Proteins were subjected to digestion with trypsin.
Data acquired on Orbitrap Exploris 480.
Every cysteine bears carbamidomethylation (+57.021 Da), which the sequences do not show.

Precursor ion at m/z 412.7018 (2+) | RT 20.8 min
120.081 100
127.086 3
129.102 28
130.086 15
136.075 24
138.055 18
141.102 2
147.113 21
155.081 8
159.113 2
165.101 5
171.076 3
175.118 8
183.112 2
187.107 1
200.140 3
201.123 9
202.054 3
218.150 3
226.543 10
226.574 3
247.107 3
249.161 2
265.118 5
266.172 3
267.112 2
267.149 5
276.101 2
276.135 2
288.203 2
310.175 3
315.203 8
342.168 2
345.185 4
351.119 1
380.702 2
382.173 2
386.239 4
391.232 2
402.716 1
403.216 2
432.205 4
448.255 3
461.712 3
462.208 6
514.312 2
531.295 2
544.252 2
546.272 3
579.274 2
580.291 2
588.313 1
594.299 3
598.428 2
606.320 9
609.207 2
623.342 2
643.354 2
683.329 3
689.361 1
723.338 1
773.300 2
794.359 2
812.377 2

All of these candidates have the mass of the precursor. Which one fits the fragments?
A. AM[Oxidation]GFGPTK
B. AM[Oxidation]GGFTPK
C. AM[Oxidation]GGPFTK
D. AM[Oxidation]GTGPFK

Candidate D: AM[Oxidation]GTGPFK. How many b and y ions does each candidate match? 3 for A, 3 for B, 3 for C and 5 for D.

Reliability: very high
Labelled peaks:
120.081  immonium F
129.102  y1-H2O
147.113  y1
130.086  y1-NH3
606.320  y6
155.081  b2-CH4SO
448.255  y4
380.702  precursor-CH4SO++
391.232  y3
276.101  b3
531.295  y5-H2O
588.313  y6-H2O
689.361  y7-CH4SO